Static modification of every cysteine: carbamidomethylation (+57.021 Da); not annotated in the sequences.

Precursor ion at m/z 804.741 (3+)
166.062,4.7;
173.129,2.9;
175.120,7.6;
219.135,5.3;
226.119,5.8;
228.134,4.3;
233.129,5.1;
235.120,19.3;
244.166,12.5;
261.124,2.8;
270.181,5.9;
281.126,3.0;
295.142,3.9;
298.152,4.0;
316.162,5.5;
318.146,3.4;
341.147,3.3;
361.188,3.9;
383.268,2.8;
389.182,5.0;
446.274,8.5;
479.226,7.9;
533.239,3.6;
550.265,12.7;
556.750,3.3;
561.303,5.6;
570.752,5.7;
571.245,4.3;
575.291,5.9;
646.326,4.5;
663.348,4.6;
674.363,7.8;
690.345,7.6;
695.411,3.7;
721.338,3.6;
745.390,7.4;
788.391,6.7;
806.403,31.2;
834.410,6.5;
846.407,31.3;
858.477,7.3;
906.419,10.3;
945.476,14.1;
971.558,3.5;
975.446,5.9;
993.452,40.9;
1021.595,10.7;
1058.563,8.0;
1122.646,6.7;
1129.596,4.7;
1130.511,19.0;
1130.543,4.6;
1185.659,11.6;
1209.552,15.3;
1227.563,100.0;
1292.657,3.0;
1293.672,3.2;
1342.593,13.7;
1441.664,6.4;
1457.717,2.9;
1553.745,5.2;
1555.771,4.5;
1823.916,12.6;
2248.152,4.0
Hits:
1. YPGASIGVIIVDPHSTDEDSALR (confidence 0.99)
Theoretical neutral mass: 2411.1969 Da
Explained intensity: 59%
Cleavages seen: 17 of 22
Protein match: diguanylate cyclase (HWQ14_18580, A0A7H8UHY1)
Residues: 298-320
Protein's organism: Enterobacter cloacae
Residues the ladder does not order: Y1-P2, S5-I6, T16-D17, S20-L22
Peak annotations: y1 (175.12), int(PGA) (226.12), a2 (233.13), int(PH) (235.12), b2 (261.12), int(IGV) (270.18), b3 (318.15), a4 (361.19), int(IGVI) (383.27), b4 (389.18), y4 (446.27), y10-H2O^2+ (556.75), y5 (561.30), b7 (646.33), y6 (690.35), y13^2+ (721.34), b8 (745.39), y15^2+ (834.41), b9 (858.48), y8 (906.42), b10 (971.56), y9-H2O (975.45), y9 (993.45), y10 (1130.51), b12 (1185.66), y11-H2O (1209.55), y11 (1227.56), y12 (1342.59), y13 (1441.66), y17 (1823.92)

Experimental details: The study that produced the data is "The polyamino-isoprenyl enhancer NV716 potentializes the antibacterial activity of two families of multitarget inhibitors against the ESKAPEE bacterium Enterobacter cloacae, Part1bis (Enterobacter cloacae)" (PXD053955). Species sampled: Enterobacter cloacae. Cells treated overnight with probe plus NV716 were bead-lysed, clicked to desthiobiotin-PEG3-azide and enriched on streptavidin. Proteins ran briefly into a NuPAGE gel and were trypsin digested. LC-MS/MS ran on a Q Exactive Plus with HCD, label-free quantification. The sample: strain: ATCC 23355; material: cell lysate; extract: streptavidin enrichment of click-labelled proteins. Proteolytic enzyme: trypsin. The mass spectrometer used for acquisition was Q Exactive Plus. Multiply charged fragments may be listed at their singly charged m/z, since the data were charge-deconvoluted.